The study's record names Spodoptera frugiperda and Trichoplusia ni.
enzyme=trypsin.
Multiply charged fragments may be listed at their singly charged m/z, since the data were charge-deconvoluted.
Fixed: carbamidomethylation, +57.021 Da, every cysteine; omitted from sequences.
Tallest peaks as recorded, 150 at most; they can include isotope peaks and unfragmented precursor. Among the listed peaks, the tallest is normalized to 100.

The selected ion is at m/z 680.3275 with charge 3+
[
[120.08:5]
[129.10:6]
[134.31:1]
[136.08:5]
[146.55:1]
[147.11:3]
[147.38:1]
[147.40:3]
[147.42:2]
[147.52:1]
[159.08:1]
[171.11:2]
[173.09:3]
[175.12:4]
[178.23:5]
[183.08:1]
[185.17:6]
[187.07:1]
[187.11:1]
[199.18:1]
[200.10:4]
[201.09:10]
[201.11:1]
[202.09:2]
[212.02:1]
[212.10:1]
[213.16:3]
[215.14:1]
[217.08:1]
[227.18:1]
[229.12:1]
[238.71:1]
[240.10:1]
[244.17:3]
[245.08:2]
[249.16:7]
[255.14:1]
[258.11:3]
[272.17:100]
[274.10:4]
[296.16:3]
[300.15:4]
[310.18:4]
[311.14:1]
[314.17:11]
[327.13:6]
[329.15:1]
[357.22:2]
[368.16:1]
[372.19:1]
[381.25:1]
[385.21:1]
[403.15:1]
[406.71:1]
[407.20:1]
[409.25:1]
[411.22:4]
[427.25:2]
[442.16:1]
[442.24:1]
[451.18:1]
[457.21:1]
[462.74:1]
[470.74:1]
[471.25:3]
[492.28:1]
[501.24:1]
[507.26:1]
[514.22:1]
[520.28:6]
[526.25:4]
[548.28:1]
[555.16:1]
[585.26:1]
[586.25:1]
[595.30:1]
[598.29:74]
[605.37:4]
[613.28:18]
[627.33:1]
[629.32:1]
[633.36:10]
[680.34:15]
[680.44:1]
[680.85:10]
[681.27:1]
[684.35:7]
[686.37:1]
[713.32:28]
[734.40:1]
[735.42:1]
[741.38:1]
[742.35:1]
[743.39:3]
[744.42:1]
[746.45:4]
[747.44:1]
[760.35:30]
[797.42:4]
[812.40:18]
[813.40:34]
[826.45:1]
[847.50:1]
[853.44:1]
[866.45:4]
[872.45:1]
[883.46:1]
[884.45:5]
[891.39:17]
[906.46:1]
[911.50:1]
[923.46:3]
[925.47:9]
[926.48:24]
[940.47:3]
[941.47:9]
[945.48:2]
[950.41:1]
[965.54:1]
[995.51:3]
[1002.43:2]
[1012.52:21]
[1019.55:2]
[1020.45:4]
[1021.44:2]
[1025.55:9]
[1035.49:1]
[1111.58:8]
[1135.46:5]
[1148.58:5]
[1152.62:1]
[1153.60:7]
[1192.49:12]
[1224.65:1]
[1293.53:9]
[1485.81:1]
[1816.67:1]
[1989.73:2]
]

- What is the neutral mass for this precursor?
  The m/z less the proton mass (1.00728), all multiplied by 3, is 2037.961 Da.

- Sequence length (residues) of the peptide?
  17 residues long.

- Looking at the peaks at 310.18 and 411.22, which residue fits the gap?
  The difference is 101.04, which corresponds to threonine (T), residue mass 101.05.

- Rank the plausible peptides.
  IYKDIITGDEMFSDTYK, 99%

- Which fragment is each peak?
  760.35 [y6], 613.28 [y5], 891.39 [y7], 1192.49 [y10], 633.36 [b5], 1293.53 [y11], 249.16 [a2], 520.28 [b4], 129.10 [y1-H2O], 136.08 [Y immonium], 1148.58 [b10], 120.08 [F immonium], 1135.46 [y9], 526.25 [y4], 274.10 [internal-TGD], 411.22 [y3], 746.45 [b6], 310.18 [y2], 605.37 [a5], 1020.45 [y8], 147.11 [y1], 357.22 [internal-KDI], 1002.43 [y8-H2O], 1019.55 [b9], 451.18 [internal-FSDT], 403.15 [internal-TGDE], 742.35 [y6-H2O], 847.50 [b7], 492.28 [a4]

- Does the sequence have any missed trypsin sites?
  1: after K3.

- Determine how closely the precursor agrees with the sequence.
  The error is +0.1 ppm relative to the theoretical m/z of 680.3274.